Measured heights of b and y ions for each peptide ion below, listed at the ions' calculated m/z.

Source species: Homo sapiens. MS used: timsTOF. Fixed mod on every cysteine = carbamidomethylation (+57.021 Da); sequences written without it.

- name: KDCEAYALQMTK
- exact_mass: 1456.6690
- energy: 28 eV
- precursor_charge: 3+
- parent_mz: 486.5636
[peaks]
379.201 ... 58 y3
507.260 ... 37 y4
533.202 ... 54 b4
604.240 ... 46 b5
620.344 ... 72 y5
691.381 ... 59 y6
767.303 ... 58 b6
838.340 ... 100 b7
854.444 ... 19 y7
//

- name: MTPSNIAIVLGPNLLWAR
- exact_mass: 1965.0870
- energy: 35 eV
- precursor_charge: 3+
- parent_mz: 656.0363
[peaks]
432.235 ... 46 y3
545.319 ... 48 y4
658.404 ... 51 y5
715.344 ... 27 b7
772.446 ... 12 y6
828.428 ... 100 b8
869.499 ... 32 y7
926.521 ... 35 y8
927.497 ... 17 b9
1039.605 ... 49 y9
1040.581 ... 17 b10
//

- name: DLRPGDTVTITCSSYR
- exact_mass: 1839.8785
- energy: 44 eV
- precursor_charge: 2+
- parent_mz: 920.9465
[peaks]
385.219 ... 100 b3
539.294 ... 65 b5
654.321 ... 59 b6
672.277 ... 62 y5
773.325 ... 74 y6
955.484 ... 78 b9
1187.573 ... 13 y10
//

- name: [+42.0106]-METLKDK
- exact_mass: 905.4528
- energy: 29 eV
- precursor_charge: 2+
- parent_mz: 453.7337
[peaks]
262.140 ... 86 y2
303.101 ... 83 b2
390.235 ... 100 y3
503.319 ... 56 y4
604.366 ... 71 y5
733.409 ... 67 y6
//

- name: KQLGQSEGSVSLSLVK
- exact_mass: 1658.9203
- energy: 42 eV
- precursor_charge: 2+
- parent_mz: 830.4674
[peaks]
246.181 ... 45 y2
359.265 ... 59 y3
370.245 ... 54 b3
427.266 ... 6 b4
446.297 ... 32 y4
555.325 ... 28 b5
559.381 ... 21 y5
642.357 ... 18 b6
646.413 ... 100 y6
745.482 ... 57 y7
771.400 ... 74 b7
828.421 ... 18 b8
889.535 ... 49 y9
915.453 ... 29 b9
1014.521 ... 31 b10
1018.578 ... 23 y10
1105.610 ... 17 y11
1214.638 ... 8 b12
1233.668 ... 28 y12
1290.690 ... 12 y13
1403.774 ... 30 y14
1414.754 ... 25 b14
1531.833 ... 20 y15
//

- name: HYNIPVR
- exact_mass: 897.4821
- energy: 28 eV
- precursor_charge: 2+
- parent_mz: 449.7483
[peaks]
301.130 ... 49 b2
371.240 ... 37 y3
415.172 ... 33 b3
484.324 ... 28 y4
528.257 ... 48 b4
598.367 ... 44 y5
724.378 ... 15 b6
761.430 ... 100 y6
//

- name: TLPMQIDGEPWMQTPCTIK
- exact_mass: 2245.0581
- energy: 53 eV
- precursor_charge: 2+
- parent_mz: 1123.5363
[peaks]
618.328 ... 97 y5
719.376 ... 91 y6
799.402 ... 100 b7
847.434 ... 44 y7
856.423 ... 69 b8
978.475 ... 97 y8
//

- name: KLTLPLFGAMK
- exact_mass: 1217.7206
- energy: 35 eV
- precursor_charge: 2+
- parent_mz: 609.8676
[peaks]
278.153 ... 45 y2
343.234 ... 46 b3
349.190 ... 40 y3
406.212 ... 45 y4
456.318 ... 47 b4
553.280 ... 61 y5
666.364 ... 16 y6
666.455 ... 28 b6
763.417 ... 100 y7
813.523 ... 33 b7
870.545 ... 20 b8
876.501 ... 39 y8
941.582 ... 34 b9
977.549 ... 25 y9
1090.633 ... 24 y10
//

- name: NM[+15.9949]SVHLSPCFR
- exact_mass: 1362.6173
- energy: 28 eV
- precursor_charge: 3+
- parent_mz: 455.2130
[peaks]
262.086 ... 35 b2
290.139 ... 100 y4++
322.187 ... 22 y2
349.118 ... 37 b3
393.184 ... 75 b7++
458.727 ... 70 y7++
482.218 ... 34 y3
551.777 ... 68 y9++
579.271 ... 59 y4
585.245 ... 30 b5
625.294 ... 72 y10++
666.303 ... 36 y5
698.329 ... 14 b6
779.387 ... 57 y6
916.446 ... 56 y7
//

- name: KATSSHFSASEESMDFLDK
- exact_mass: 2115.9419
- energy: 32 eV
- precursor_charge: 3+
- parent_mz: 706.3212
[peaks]
262.140 ... 61 y2
375.224 ... 58 y3
380.193 ... 52 b7++
423.709 ... 100 b8++
475.251 ... 72 b5
502.743 ... 51 b10++
522.292 ... 43 y4
557.242 ... 66 y9++
612.310 ... 45 b6
631.786 ... 66 b12++
675.302 ... 71 b13++
798.336 ... 80 b15++
855.392 ... 44 y7
865.372 ... 45 y15++
917.448 ... 27 b9
984.434 ... 77 y8
985.925 ... 77 b18++
994.931 ... 66 y18++
1004.480 ... 52 b10
1113.477 ... 50 y9
1271.546 ... 53 y11
//